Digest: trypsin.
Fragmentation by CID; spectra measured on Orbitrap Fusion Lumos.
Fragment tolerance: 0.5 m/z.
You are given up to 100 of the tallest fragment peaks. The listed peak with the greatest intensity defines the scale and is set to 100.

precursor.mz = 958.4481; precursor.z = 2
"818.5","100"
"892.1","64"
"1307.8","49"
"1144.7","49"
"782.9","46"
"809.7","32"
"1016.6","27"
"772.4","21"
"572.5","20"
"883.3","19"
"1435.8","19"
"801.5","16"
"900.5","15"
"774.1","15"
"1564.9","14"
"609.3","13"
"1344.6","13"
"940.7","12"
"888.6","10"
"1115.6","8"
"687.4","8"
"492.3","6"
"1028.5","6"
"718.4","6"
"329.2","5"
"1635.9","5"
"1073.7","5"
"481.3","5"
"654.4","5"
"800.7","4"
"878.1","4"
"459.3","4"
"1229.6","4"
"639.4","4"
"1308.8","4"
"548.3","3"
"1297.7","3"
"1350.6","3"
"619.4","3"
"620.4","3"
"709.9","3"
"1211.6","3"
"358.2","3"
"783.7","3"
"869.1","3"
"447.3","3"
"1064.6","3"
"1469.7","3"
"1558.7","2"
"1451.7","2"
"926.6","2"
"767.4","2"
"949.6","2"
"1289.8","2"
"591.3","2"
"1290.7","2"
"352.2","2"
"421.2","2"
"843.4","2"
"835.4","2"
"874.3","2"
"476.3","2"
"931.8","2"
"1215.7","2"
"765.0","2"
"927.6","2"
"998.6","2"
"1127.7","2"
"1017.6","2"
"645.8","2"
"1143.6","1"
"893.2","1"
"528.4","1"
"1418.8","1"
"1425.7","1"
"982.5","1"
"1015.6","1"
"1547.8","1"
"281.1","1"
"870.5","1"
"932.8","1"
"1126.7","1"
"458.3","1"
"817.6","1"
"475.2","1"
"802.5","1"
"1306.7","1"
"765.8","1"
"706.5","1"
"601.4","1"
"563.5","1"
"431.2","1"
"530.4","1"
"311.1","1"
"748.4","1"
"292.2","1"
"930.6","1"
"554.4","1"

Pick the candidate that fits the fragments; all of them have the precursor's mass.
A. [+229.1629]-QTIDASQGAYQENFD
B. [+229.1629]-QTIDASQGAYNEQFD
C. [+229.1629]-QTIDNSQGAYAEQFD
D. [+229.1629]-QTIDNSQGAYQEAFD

The answer is D.

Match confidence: almost certain
Assigned peaks: 352.2 y3, 481.3 y4, 609.3 y5, 772.4 y6, 843.4 y7, 900.5 y8, 1028.5 y9, 1115.6 y10, 1229.6 y11, 1344.6 y12, 1558.7 y14, 358.2 b1, 459.3 b2, 572.5 b3, 687.4 b4, 801.5 b5, 888.6 b6, 1016.6 b7, 1073.7 b8, 1144.7 b9, 1307.8 b10, 1435.8 b11, 1564.9 b12, 1635.9 b13, 591.3 y5-18, 1211.6 y11-18, 783.7 b5-18, 1289.8 b10-18, 949.6 precursor-18(2+), 802.5 b5 13C, 1017.6 b7 13C, 1308.8 b10 13C